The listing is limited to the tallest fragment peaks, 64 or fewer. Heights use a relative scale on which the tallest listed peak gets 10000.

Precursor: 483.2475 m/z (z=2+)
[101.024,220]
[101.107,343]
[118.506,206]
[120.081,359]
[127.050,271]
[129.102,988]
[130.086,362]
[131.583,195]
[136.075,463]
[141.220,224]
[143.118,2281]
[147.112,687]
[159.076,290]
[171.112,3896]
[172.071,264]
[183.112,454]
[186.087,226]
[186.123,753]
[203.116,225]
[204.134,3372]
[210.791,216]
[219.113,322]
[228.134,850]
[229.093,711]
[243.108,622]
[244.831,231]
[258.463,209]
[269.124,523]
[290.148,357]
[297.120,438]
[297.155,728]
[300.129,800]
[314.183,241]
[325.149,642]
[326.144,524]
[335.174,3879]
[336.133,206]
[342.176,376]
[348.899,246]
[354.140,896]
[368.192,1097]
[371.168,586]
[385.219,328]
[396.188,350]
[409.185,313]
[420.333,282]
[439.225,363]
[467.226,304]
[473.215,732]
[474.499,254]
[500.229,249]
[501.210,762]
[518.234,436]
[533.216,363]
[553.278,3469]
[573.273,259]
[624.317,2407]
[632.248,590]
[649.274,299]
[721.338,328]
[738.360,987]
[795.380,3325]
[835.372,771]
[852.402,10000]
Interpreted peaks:
m/z 147.112: y1
m/z 204.134: y2
m/z 335.174: y3
m/z 553.278: y5
m/z 624.317: y6
m/z 738.360: y7
m/z 795.380: y8
m/z 852.402: y9
m/z 171.112: b2
m/z 228.134: b3
m/z 342.176: b4
m/z 129.102: y1-H2O
m/z 130.086: y1-NH3
m/z 186.123: y2-H2O
m/z 721.338: y7-NH3
m/z 835.372: y9-NH3
m/z 325.149: b4-NH3
m/z 396.188: b5-NH3
m/z 467.226: b6-NH3
m/z 143.118: a2
m/z 314.183: a4
m/z 172.071: internal GN
m/z 186.087: internal NA
m/z 219.113: internal AF
m/z 229.093: internal GGN
m/z 243.108: internal GNA
m/z 290.148: internal AAF
m/z 300.129: internal GGNA
m/z 101.107: imm(K)
m/z 120.081: imm(F)
Leading candidate: LGGNAAFMGK
Match probability: 0.99
Other contenders: none in contention
Modified residues: none; Chemical formula: C42H68N12O12S; Calculated mass: 964.4800 Da; Error: +0.4 ppm; Intensity explained: 76%; Bond coverage: 8 of 9; Order not fixed by the main ion series: A6-F7

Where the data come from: Origin (species): Marchantia polymorpha. Experimental condition: run type: fraction series; material: thallus with rhizoids; pooled conditions: Tak-1, Tak-2, Mpfer-1, Mpmri-1; extract: strong cation exchange fractionation; fraction: SCX fraction 8. Peptides were produced with trypsin as the protease. Run on Q Exactive Plus, fragmented with HCD.